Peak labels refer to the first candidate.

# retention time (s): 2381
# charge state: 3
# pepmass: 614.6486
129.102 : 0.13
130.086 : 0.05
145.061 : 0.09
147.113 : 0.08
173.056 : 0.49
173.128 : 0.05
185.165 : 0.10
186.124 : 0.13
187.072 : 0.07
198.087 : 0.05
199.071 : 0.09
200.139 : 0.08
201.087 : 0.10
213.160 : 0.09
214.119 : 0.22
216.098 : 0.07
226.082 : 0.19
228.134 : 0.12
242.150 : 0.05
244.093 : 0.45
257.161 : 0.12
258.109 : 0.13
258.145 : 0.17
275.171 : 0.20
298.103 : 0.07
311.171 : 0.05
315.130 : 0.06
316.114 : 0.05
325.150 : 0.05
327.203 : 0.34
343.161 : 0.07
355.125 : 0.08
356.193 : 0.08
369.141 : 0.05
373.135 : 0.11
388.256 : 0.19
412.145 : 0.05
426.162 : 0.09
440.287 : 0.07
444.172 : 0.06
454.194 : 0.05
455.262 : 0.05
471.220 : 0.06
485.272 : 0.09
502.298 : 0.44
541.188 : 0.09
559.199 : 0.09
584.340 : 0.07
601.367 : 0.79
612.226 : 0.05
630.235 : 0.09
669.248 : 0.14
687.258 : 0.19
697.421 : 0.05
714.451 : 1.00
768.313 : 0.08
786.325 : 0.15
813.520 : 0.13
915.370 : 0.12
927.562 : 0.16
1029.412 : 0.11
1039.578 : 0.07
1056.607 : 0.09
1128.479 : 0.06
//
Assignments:
y1 +K	147.113
y2 +Q	275.171
y3 +L	388.256
y4 +N	502.298
y5 +V	601.367
y6 +I	714.451
y7 +V	813.520
y8 +N	927.562
y9 +E	1056.607
b2 +SG	145.061
b3 +A	216.098
b8	687.258
b9 +V	786.325
b10 +E	915.370
b11 +N	1029.412
b12 +V	1128.479
y1-H2O	129.102
y1-NH3	130.086
y2-H2O	257.161
y2-NH3	258.145
y4-NH3	485.272
y5-NH3	584.340
y6-NH3	697.421
y9-NH3	1039.578
b3-H2O	198.087
b8-H2O	669.248
b9-H2O	768.313
int(VI-CO)	185.165
int(NV-CO)	186.124
int(EG)	187.072
int(S[Dehydrated]E)	199.071
int(NL-CO)	200.139
int(AE)	201.087
int(VI)	213.160
int(NV)	214.119
int(EN-H2O)	226.082
int(NL)	228.134
int(LQ)	242.150
int(EN)	244.093
int(GAE)	258.109
int(GAEG)	315.130
int(VEN-H2O)	325.150
int(NVI)	327.203
int(VEN)	343.161
int(NLQ)	356.193
int(IVNL)	440.287
int(VNLQ)	455.262
Assignment: SGAEGSS[Dehydrated]EVENVIVNLQK
Confidence in the match: very low
Lower-ranked matches: SGAEGS[Dehydrated]SEVENVIVNLQK, very low; SGAEGSSE[Dehydrated]VENVIVNLQK, very low; SGAE[Dehydrated]GSSEVENVIVNLQK, very low
The peaks do not settle the modification site.
Protein match: Prepilin-type N-terminal cleavage/methylation domain-containing protein (Cthe_1104, A3DEF7) | Protein positions: 74-91 | Organism: Acetivibrio thermocellus | Neutral mass: 1840.924 Da

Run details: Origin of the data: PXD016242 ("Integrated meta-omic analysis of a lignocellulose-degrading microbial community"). Sample details: organism: SEM1b microbial consortium (Ruminiclostridium thermocellum, Coprothermobacter proteolyticus, Methanothermobacter thermautotrophicus and others); material: cells from culture; medium: spruce cellulose medium; time: 13 h. Enzyme used for proteolysis: trypsin. The fragmentation method was HCD, and the measurements were made on Q Exactive.